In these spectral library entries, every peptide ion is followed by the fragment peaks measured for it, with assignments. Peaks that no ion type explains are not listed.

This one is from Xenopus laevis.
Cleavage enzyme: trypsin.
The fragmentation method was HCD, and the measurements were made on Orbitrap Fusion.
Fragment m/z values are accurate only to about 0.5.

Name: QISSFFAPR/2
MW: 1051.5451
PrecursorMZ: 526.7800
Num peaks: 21
175.1 151 y1
214.2 446 a2
224.1 166 b2-H2O
255.2 196 y2-NH3
272.2 241 y2
301.2 620 a3
312.1 97 b3-NH3
343.2 235 y3
363.1 105 y6²⁺
472.2 90 y4-H2O
490.2 392 y4
491.2 138 y4+i
517.9 571 precursor-H2O²⁺
637.3 264 y5
638.3 101 y5+i
724.3 243 y6
725.4 126 y6+i
811.3 999 y7
812.3 599 y7+i
924.5 74 y8
925.4 54 y8+i
Est. probability: 99%

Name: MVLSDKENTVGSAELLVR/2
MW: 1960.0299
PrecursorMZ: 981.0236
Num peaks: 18
175.1 480 y1
203.2 478 a2
231.0 430 b2
344.1 238 b3
387.3 238 y3
413.2 168 b4-H2O
612.4 180 y5-NH3
635.4 202 y12-H2O²⁺
803.4 288 b7
844.6 999 y8 or b16²⁺
866.2 568 y16²⁺
943.5 383 y9
972.2 699 precursor-H2O²⁺
1001.5 135 b9-NH3
1044.6 281 y10
1158.5 485 y11
1287.7 389 y12
1288.6 347 y12+i
Est. probability: 99%

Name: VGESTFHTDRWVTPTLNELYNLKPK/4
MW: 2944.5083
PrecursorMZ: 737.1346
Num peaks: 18
129.1 999 a2 or y1-H2O
136.1 958 Y immonium
159.0 331 W immonium
244.1 628 y2
485.4 338 y4
560.3 747 y9²⁺
599.4 526 y5
744.5 598 y6-H2O
762.4 769 y6
858.0 612 b15²⁺
875.4 474 y7
914.5 280 b16²⁺
930.5 811 y23³⁺
949.7 330 y24³⁺
971.6 318 b17²⁺
1036.0 225 b18²⁺
1163.3 159 y19²⁺
1174.5 577 b20²⁺
Est. probability: 99%